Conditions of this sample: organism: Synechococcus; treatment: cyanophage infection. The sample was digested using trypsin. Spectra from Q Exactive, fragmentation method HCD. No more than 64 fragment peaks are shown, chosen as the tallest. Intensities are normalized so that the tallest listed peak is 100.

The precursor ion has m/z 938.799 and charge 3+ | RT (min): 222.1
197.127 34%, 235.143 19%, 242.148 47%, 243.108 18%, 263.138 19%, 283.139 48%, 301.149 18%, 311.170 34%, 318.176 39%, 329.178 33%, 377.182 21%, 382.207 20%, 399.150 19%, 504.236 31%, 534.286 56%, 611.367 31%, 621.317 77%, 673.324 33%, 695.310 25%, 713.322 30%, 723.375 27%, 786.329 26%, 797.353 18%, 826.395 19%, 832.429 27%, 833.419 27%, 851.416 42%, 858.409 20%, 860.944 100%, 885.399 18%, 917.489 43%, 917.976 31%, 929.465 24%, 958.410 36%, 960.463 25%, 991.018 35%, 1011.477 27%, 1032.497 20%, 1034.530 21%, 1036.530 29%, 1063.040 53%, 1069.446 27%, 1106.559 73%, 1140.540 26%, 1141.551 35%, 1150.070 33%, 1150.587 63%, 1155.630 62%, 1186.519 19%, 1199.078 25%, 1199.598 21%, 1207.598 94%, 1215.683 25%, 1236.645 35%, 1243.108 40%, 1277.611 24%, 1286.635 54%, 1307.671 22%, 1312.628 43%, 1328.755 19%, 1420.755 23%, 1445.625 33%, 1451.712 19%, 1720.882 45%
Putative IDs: no confident match
Neutral mass: 2813.375 Da